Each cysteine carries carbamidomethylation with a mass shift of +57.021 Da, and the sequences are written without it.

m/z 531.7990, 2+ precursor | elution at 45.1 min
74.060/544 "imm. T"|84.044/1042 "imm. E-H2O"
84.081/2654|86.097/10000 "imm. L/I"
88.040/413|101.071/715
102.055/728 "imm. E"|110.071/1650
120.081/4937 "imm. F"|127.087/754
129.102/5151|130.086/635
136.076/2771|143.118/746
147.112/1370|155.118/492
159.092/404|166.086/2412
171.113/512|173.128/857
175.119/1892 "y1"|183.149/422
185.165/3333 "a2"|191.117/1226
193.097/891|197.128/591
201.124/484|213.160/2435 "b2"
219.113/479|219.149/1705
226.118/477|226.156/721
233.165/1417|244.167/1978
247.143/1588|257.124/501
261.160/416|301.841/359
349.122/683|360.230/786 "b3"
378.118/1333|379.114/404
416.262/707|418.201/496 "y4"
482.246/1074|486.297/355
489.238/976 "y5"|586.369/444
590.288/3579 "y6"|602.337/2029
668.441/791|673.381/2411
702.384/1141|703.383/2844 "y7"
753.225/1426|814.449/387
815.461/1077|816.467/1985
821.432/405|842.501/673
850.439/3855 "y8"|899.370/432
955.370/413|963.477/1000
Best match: LVFITAGGER
Est. probability: 0.99
Monoisotopic mass: 1061.5869 Da | Mass error: -3.3 ppm | Share of listed intensity explained: 41% | Bond coverage: 6 of 9 | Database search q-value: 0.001 | Protein match: DNA replication licensing factor MCM7 (MCM7, A0A8S8ZTP9) | Residues: 806-815 | Precursor neutral mass: 1061.583 Da | Residues whose order the peaks leave open: L1-V2, G7-E9

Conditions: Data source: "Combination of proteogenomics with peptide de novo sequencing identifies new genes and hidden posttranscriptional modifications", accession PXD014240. Sample source (organism): Sordaria macrospora. Experimental condition: strain: R19027 (wild type); genotype: wild type; genome: PRJNA391581; material: mycelium; time: 7 days; medium: BMM liquid medium; method: trypsin digestion, pH 8. Enzymatic digestion was performed using trypsin.